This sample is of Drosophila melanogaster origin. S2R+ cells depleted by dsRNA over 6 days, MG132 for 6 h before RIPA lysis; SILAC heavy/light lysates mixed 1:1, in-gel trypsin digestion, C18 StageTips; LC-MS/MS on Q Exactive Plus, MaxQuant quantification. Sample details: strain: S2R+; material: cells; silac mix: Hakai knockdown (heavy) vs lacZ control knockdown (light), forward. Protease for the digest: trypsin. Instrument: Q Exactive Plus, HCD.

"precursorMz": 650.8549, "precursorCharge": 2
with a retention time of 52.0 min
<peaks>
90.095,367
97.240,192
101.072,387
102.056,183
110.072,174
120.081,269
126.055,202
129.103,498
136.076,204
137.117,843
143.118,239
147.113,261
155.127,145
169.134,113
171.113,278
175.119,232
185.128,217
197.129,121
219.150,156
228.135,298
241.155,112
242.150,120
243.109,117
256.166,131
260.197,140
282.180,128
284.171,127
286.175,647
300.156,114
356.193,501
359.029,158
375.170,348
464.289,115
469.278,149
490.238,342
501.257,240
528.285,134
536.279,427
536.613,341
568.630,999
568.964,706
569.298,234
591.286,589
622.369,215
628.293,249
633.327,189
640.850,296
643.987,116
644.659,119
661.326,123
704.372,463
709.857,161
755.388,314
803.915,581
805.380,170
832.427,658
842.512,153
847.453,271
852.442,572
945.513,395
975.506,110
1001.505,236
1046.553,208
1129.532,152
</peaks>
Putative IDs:
1. LNQLQLTGNGSR (99%)
Modifications: none; Elemental formula: C53H93N19O19; Mass error: +4.4 ppm; Intensity explained: 23%; Backbone bonds with an ion: 7 of 11; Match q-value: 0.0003; Protein match: HLH106 (SREBP, Q24146); Residues: 631-642; Taxon: Drosophila melanogaster; Observed mass: 1299.695 Da; Residues the ladder does not order: L1-N2, G8-S11
Fragment assignments:
- 101.072: Q immonium
- 175.119: y1+
- 228.135: b2+
- 356.193: b3+
- 469.278: b4+
- 490.238: y5+
- 528.285: y10-H2O++
- 591.286: y6+
- 704.372: y7+
- 832.427: y8+
- 945.513: y9+